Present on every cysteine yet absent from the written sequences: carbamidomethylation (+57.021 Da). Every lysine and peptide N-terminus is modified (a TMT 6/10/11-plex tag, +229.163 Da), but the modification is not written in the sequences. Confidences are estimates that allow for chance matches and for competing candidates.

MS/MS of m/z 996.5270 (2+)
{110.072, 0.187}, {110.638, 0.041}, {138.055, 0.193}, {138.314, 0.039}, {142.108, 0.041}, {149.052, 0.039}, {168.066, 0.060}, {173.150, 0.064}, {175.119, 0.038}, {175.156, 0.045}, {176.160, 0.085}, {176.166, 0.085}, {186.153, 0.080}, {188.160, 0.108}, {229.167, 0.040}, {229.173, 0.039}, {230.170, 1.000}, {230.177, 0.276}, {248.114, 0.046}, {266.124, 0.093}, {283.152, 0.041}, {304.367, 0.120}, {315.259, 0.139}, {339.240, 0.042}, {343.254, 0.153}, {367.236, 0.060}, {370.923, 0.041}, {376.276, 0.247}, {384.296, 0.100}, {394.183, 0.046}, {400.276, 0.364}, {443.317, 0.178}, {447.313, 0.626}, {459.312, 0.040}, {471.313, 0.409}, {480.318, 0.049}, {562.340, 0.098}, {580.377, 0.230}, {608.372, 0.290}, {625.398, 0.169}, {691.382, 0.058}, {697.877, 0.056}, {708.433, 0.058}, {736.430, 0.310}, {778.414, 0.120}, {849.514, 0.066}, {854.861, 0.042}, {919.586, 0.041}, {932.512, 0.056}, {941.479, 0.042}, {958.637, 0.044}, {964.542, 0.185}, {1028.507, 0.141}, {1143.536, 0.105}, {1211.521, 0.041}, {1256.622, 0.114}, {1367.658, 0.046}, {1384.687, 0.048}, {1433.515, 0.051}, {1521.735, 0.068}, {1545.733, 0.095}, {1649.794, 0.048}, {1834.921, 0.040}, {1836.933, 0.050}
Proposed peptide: LGAHQLDSYSEDAK
Confidence: near certain, 99%
Molecular formula: C81[13C]8H140N20[15N]2O29
Theoretical neutral mass: 1991.0366 Da
Precursor mass error: +1.4 ppm
Intensity explained: 70%
Bonds covered: 13 of 13
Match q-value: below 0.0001
Residues whose order the peaks leave open: none
Peak labels: imm(H) = 110.07, whole tag = 230.17, internal HQ = 266.12, a1 = 315.26, b1 = 343.25, y1 = 376.28, internal GAHQ = 394.18, b2 = 400.28, a3 = 443.32, y2 = 447.31, b3 = 471.31, y3 = 562.34, a4 = 580.38, b4 = 608.37, y4 = 691.38, a5 = 708.43, b5 = 736.43, y5 = 778.41, b6 = 849.51, y6 = 941.48, b7 = 964.54, y7 = 1028.51, y8 = 1143.54, y9 = 1256.62, y10-NH3 = 1367.66, y10 = 1384.69, y11 = 1521.74, b12 = 1545.73, y13 = 1649.79

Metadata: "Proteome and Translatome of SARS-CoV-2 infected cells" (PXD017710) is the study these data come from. Material from Homo sapiens was analysed. Conditions of this sample: run type: fraction series; material: cells; fraction: 3. Protease for the digest: trypsin. Spectra from Q Exactive HF, fragmentation method HCD.